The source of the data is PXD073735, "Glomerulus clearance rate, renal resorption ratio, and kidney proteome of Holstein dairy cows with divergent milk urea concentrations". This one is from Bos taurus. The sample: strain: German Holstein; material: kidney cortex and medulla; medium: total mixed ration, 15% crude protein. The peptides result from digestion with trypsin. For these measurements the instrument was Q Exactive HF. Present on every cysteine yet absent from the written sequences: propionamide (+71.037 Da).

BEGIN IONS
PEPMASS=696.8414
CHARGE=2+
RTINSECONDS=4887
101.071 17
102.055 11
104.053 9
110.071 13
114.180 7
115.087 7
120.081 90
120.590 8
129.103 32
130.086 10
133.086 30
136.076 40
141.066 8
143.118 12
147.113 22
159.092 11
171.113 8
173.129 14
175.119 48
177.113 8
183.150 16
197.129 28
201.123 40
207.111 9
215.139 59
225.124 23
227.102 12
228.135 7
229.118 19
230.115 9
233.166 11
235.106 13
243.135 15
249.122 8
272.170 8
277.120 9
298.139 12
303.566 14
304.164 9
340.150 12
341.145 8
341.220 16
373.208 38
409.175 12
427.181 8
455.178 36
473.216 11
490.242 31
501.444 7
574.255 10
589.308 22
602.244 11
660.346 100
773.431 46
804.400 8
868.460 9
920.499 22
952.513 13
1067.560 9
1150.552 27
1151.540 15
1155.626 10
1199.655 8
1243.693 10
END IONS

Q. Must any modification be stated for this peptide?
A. Modifications to report: none.

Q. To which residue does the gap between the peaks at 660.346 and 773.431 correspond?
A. The step is 113.085; leucine or isoleucine (L/I) has residue mass 113.084 and matches it.

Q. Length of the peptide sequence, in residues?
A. It contains 11 residues.

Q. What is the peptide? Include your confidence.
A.
#1 ELDDFIAVWER (99%)

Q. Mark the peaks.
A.
a1 102.055
imm F 120.081
int. AV-28 143.118
imm W 159.092
int. AV 171.113
y1 175.119
int. LD-28 201.123
a2 215.139
b2-18 225.124
int. LD 229.118
b2 243.135
y2 304.164
b3-18 340.150
b4-18 455.178
y3-17 473.216
y3 490.242
y4 589.308
b5-18 602.244
y5 660.346
y6 773.431
y7 920.499
y9 1150.552

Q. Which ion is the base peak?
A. m/z 660.346: y5, the last 5 residues (AVWER), charge 1+.